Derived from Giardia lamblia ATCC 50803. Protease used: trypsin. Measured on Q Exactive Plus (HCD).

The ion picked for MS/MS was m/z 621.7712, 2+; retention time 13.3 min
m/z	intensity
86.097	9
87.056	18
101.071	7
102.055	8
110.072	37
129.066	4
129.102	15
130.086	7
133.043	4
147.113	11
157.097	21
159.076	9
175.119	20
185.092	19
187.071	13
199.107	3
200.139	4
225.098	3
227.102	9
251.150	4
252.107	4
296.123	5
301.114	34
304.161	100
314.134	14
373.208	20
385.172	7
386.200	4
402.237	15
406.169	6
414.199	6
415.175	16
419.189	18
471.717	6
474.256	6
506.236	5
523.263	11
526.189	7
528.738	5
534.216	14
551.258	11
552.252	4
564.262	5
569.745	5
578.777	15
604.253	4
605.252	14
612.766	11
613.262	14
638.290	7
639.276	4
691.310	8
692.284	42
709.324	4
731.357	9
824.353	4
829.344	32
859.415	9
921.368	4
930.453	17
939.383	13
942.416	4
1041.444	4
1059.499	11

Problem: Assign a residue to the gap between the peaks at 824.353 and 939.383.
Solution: The gap equals 115.030 and corresponds to aspartate (D), which has a residue mass of 115.027.

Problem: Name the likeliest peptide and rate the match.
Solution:
1. DANLHSAN(deam)DER - 99%

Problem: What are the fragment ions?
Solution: imm. L/I at 86.097; imm. N at 87.056; imm. E at 102.055; imm. H at 110.072; a2+ at 159.076; y1+ at 175.119; b2+ at 187.071; internal HS at 225.098; internal LH at 251.150; b3+ at 301.114; y2+ at 304.161; a4+ at 386.200; y7-H2O++ at 406.169; b4+ at 414.199; y7++ at 415.175; y3+ at 419.189; y8++ at 471.717; a5+ at 523.263; y9++ at 528.738; y4+ at 534.216; b5+ at 551.258; y10++ at 564.262; y5+ at 605.252; p-H2O++ at 612.766; p-NH3++ at 613.262; b6+ at 638.290; b7-H2O+ at 691.310; y6+ at 692.284; b7+ at 709.324; b8+ at 824.353; y7+ at 829.344; b9-H2O+ at 921.368; b9+ at 939.383

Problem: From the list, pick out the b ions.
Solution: b2, b3, b4, b5, b6, b7, b8 and b9.

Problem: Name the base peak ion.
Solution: It is y2+ at m/z 304.161: the last 2 residues (ER), charge 1+.

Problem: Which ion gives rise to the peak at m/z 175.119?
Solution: The ion at m/z 175.119 is y1+, corresponding to the last residue (R), charge 1+.